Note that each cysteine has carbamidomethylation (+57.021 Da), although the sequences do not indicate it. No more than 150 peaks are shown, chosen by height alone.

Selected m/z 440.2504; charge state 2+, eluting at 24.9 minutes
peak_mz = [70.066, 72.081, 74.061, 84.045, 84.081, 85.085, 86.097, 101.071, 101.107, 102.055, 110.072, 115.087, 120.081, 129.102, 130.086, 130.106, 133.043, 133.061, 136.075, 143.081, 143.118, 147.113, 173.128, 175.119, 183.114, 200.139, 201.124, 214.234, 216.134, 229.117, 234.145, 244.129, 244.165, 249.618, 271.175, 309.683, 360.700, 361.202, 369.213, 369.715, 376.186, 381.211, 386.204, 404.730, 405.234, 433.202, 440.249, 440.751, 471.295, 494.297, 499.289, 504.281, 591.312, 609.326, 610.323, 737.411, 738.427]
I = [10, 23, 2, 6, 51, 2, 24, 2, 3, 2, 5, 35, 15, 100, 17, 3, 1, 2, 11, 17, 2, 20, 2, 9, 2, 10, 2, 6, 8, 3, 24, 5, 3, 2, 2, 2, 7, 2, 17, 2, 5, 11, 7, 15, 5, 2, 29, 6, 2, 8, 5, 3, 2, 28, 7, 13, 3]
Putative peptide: AAKDLFSK
Probability correct: 99%
Formula: C40H66N10O12; Error: +0.1 ppm; Share of listed intensity explained: 83%; Source protein: Voltage-dependent anion-selective channel protein 2 (DPMN_181893, A0A9D4DEK2); Location: 12-19; Taxon: Dreissena polymorpha; Measured neutral mass: 878.486 Da; Order not shown by the fragments: none
Ion assignments: [(84.08, "immonium K-NH3"), (85.09, "immonium K-NH3 isotope"), (86.10, "immonium L/I"), (101.11, "immonium K"), (115.09, "a2"), (120.08, "immonium F"), (129.10, "y1-H2O"), (130.09, "y1-NH3"), (130.11, "y1-H2O isotope"), (143.08, "b2"), (147.11, "y1"), (200.14, "internal-AK"), (201.12, "internal-DL-CO"), (216.13, "y2-H2O"), (229.12, "internal-DL"), (234.15, "y2"), (244.13, "internal-KD"), (271.18, "b3"), (360.70, "y6-NH3++"), (361.20, "y6-NH3++ isotope"), (369.21, "y6++"), (369.72, "y6++ isotope"), (376.19, "internal-DLF"), (381.21, "y3"), (386.20, "b4"), (404.73, "y7++"), (405.23, "y7++ isotope"), (440.25, "precursor++"), (440.75, "precursor++ isotope"), (471.30, "a5"), (494.30, "y4"), (499.29, "b5"), (504.28, "internal-KDLF"), (591.31, "y5-H2O"), (609.33, "y5"), (737.41, "y6")]

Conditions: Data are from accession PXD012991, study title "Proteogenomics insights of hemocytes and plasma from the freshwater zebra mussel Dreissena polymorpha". Source organism: Dreissena polymorpha. Proteins run briefly into SDS-PAGE, excised as a single band, trypsin digested; peptides analysed by LC-MS/MS on a Q Exactive HF. The protease used was trypsin.